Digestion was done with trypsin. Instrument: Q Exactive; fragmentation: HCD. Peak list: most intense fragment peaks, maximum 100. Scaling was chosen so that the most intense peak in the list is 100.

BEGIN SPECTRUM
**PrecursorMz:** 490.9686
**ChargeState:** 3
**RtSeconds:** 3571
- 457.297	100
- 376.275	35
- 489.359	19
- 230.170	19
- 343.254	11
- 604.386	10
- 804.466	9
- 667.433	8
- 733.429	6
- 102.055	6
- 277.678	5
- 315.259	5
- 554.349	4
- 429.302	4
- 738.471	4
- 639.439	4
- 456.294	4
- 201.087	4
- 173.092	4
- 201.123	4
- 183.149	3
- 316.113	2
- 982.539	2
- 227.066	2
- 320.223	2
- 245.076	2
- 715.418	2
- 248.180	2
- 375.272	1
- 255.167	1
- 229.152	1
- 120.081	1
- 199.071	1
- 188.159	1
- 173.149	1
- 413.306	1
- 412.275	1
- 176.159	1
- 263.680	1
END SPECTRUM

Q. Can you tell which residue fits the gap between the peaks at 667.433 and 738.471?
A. Subtraction gives 71.038, which matches the residue mass of alanine (A) (71.037).

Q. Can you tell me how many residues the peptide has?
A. The peptide is 9 residues long.

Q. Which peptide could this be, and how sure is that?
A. (tmt)-INPLAEDIK(tmt) [0.99]

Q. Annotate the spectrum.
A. 457.297 is b2, 376.275 is y1, 489.359 is y2, 230.170 is cleaved tag, 343.254 is b1, 604.386 is y3, 804.466 is y5, 667.433 is b4, 733.429 is y4, 102.055 is immonium E, 315.259 is a1, 554.349 is b3, 429.302 is a2, 738.471 is b5, 639.439 is a4, 201.087 is internal AE, 173.092 is internal AE-CO, 316.113 is internal AED, 982.539 is b7, 227.066 is internal ED-H2O, 245.076 is internal ED, 715.418 is y4-H2O